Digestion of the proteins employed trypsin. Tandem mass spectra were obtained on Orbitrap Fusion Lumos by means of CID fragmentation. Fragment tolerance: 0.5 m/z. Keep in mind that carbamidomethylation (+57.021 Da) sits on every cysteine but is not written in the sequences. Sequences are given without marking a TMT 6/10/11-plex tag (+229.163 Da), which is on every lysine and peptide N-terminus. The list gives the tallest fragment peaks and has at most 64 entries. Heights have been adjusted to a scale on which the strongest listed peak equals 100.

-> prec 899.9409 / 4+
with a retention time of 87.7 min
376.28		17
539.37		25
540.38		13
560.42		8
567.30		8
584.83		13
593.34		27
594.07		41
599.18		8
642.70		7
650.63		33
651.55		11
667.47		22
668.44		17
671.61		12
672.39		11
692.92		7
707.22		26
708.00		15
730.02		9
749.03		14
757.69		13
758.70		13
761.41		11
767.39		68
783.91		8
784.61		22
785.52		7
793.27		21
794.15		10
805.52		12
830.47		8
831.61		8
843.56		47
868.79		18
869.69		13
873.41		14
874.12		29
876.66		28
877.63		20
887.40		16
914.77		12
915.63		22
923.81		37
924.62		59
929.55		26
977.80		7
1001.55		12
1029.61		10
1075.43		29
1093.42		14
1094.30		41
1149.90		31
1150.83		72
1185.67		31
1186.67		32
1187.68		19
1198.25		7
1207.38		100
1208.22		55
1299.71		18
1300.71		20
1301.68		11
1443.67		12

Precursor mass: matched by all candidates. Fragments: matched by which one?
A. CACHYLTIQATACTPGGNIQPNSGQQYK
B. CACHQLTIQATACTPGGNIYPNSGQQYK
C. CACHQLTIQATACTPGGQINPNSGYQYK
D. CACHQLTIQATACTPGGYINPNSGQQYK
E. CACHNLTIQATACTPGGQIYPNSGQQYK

Candidate C. b and y ion matches: 6 for A, 13 for B, 18 for C, 13 for D and 6 for E.

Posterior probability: 99%
Peak annotations: y1 376.28, y2 539.37, a3 or y8^2 593.34, y9^2 650.63, y3 667.47, b9^2 671.61, b10^2 or y10^2 707.22, b11^2 757.69, b12^2 793.27, y4 830.47, y14^2 876.66, y5 887.40, b14^2 923.81, y18^2 or b18^2 1093.42, b19^2 1149.90, y8 1185.67, y9 or y22^2 1299.71